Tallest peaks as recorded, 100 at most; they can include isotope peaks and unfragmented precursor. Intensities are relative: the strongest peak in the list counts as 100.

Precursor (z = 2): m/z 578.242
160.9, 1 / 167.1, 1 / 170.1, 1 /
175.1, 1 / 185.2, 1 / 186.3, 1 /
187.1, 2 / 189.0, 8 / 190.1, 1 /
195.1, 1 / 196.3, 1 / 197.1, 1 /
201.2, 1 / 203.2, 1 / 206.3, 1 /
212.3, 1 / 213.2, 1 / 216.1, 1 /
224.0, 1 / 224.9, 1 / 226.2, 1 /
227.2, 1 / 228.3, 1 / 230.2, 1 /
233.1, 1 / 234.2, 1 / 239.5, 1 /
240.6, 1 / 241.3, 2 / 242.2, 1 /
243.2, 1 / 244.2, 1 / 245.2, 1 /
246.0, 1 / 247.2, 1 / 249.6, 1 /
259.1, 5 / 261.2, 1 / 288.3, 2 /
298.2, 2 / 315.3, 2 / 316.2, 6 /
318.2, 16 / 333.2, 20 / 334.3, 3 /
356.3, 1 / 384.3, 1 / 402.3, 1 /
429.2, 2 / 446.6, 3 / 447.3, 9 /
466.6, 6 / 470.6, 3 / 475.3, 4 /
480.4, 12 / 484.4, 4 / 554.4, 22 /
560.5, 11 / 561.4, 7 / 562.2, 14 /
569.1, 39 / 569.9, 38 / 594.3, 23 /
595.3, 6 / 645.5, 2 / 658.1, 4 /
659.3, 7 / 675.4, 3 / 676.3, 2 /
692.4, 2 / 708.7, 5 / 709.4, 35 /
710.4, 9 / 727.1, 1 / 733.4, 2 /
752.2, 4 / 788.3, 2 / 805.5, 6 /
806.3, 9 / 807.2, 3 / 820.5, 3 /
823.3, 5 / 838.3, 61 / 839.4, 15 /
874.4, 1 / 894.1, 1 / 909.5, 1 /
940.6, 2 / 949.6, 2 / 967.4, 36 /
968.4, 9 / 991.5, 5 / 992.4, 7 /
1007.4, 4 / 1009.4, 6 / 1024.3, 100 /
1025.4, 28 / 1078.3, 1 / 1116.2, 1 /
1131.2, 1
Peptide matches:
#1 MGEEDNFWK (prob. 99%)
Share of listed intensity explained: 76%
Backbone bonds with an ion: 8 of 8
Source protein: Alanine--tRNA ligase (alaS, B1XP68)
Residues: 155-163
Fragment annotation: y2 333.2; y3 480.4; y4 594.3; y5 709.4; y6 838.3; y7 967.4; y7++ 484.4; y8 1024.3; b2 189.0; b3 318.2; b4 447.3; b5 562.2; b7 823.3; b8 1009.4; y2-NH3 316.2; y5-NH3 692.4; y6-H2O 820.5; y8-NH3 1007.4; b4-H2O 429.2; b6-NH3 659.3; b7-H2O 805.5; b7-NH3 806.3; b8-H2O 991.5; b8-NH3 992.4; p-H2O++ 569.1; y4 13C 595.3; y5 13C 710.4; b7-NH3 13C 807.2; y6 13C 839.4; y7 13C 968.4; y8 13C 1025.4

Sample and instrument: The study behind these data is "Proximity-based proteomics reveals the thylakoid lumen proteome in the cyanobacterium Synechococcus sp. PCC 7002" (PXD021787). Species listed for the study: Synechococcus sp. and Picosynechococcus sp. PCC 7002. Cleaved with trypsin. Source instrument: Q Exactive HF-X. Fragment m/z values are accurate only to about 0.5.